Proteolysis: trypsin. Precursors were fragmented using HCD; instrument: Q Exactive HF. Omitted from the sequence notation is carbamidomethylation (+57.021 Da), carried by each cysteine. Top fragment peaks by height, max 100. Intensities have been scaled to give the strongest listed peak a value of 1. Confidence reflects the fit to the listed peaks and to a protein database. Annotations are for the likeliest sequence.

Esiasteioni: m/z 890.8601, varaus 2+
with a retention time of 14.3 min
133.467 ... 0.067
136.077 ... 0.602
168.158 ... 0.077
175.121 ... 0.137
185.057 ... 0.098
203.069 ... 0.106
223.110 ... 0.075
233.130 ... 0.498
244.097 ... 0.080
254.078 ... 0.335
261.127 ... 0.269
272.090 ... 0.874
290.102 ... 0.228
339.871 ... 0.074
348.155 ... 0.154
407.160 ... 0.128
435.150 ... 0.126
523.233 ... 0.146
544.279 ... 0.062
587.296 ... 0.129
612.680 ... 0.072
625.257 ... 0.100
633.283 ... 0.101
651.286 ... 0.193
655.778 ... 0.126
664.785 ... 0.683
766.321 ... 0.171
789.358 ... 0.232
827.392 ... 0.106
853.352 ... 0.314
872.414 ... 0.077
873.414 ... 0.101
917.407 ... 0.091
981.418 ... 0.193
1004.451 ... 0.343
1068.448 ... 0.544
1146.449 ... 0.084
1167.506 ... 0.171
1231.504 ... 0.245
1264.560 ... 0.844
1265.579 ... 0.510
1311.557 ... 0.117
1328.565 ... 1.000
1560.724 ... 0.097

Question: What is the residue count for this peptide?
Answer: Residues: 15.

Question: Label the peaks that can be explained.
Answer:
* 175.12 = y1 +R
* 523.23 = y4 +SM[Oxidation]N
* 651.29 = y5 +Q
* 766.32 = y6 +D
* 853.35 = y7 +S
* 981.42 = y8 +Q
* 1068.45 = y9 +S
* 1231.50 = y10 +Y
* 1328.57 = y11 +P
* 664.79 = y11++
* 203.07 = b2 +DS
* 290.10 = b3 +S
* 587.30 = y5-CH4SO
* 633.28 = y5-H2O
* 789.36 = y7-CH4SO
* 1004.45 = y9-CH4SO
* 1167.51 = y10-CH4SO
* 1264.56 = y11-CH4SO
* 1311.56 = y11-NH3
* 655.78 = y11-H2O++
* 185.06 = b2-H2O
* 272.09 = b3-H2O
* 435.15 = b4-H2O
* 233.13 = internal YP-CO
* 244.10 = internal DQ
* 261.13 = internal YP
* 348.16 = internal SYP
* 136.08 = immonium Y

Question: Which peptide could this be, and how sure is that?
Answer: DSSYPYSQSDQSM[Oxidation]NR
Confidence: near certain, 99%

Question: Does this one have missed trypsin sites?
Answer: The peptide contains none.

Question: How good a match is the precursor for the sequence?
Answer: theoretical_mz=890.8576; error=+2.8 ppm.